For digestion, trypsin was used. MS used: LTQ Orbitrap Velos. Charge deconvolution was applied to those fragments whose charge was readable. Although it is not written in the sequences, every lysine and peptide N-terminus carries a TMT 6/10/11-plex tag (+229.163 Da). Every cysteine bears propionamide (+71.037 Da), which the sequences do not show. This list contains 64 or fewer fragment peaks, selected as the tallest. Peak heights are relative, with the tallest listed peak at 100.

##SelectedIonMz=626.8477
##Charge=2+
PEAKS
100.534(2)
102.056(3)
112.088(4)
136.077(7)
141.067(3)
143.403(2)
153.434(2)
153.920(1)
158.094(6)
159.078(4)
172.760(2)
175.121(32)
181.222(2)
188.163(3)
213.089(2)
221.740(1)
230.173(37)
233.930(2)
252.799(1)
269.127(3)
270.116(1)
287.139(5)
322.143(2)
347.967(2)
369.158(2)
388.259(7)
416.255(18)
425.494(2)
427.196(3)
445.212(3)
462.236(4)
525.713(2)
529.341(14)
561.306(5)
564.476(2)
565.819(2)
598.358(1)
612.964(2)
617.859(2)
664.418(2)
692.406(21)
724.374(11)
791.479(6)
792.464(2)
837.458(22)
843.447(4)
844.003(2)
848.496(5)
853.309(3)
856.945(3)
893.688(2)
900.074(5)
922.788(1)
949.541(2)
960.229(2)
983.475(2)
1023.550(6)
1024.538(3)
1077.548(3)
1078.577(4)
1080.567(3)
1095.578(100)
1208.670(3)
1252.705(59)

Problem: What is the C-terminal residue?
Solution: R, arginine.

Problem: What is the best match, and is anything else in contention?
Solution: WLYVGTER (confidence 99%)

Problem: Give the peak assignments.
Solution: 102.056: Imm-E | 112.088: Imm-R-NH3 | 136.077: Imm-Y | 158.094: y1-NH3 | 175.121: y1 | 230.173: whole tag | 287.139: y2-NH3 | 388.259: a1 | 416.255: b1 | 445.212: y4-NH3 | 462.236: y4 | 529.341: b2 | 561.306: y5 | 664.418: a3 | 692.406: b3 | 724.374: y6 | 791.479: b4 | 837.458: y7 | 848.496: b5 | 949.541: b6 | 1252.705: precursor

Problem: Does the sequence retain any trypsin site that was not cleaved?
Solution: Missed sites: 0.

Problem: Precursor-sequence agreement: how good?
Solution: The error is -0.5 ppm, given a calculated m/z of 626.8480.

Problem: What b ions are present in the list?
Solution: b1, b2, b3, b4, b5 and b6.

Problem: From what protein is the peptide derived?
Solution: Syntaxin-binding protein 5 (Stxbp5, Q8K400), residues 157 to 164 (other genes whose proteins hold it: 1).